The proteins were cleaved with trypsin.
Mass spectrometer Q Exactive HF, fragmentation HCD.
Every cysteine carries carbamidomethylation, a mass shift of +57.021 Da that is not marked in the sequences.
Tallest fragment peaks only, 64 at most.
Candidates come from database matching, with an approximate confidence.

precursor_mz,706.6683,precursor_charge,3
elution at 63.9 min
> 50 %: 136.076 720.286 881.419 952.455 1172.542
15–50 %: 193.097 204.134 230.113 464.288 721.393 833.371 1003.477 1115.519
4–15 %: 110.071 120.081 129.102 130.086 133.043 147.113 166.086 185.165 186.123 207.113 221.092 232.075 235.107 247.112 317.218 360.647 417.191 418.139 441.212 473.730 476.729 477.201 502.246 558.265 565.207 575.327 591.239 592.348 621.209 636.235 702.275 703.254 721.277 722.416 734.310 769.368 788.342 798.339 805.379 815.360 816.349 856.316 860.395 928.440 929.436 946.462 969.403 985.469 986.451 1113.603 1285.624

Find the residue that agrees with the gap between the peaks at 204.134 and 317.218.
The gap amounts to 113.084; the matching residue is leucine or isoleucine (L/I) at residue mass 113.084.

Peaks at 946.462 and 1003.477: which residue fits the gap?
Observed difference: 57.015. Matching residue: glycine (G). Residue mass: 57.021.

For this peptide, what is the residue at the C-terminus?
K = lysine.

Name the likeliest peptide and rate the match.
1) VM[+15.9949]TENELLGYACEQFLGK (prob. 0.99)

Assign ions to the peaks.
m/z 120.081: F immonium
m/z 129.102: y1-H2O
m/z 130.086: y1-NH3
m/z 133.043: C(cam) immonium
m/z 136.076: Y immonium
m/z 147.113: y1
m/z 186.123: y2-H2O
m/z 193.097: int GY-CO
m/z 204.134: y2
m/z 207.113: int YA-CO
m/z 221.092: int GY
m/z 232.075: int AC
m/z 235.107: int YA
m/z 247.112: b2
m/z 317.218: y3
m/z 418.139: int CEQ
m/z 441.212: y7++
m/z 464.288: y4
m/z 476.729: y8++
m/z 477.201: b4
m/z 558.265: y9++
m/z 565.207: int CEQF
m/z 591.239: b5
m/z 592.348: y5
m/z 702.275: b6-H2O
m/z 703.254: b6-NH3
m/z 720.286: b6
m/z 721.393: y6
m/z 769.368: b7-CH4SO
m/z 805.379: a7
m/z 815.360: b7-H2O
m/z 816.349: b7-NH3
m/z 833.371: b7
m/z 881.419: y7
m/z 928.440: b8-H2O
m/z 929.436: b8-NH3
m/z 946.462: b8
m/z 952.455: y8
m/z 985.469: b9-H2O
m/z 986.451: b9-NH3
m/z 1003.477: b9
m/z 1115.519: y9
m/z 1172.542: y10
m/z 1285.624: y11

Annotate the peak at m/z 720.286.
The ion observed at m/z 720.286 is b6. It represents the first 6 residues (VMTENE), charge 1+.

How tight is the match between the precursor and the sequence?
Expected m/z 706.6676; deviation +1.0 ppm.

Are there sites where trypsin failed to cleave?
No missed cleavages.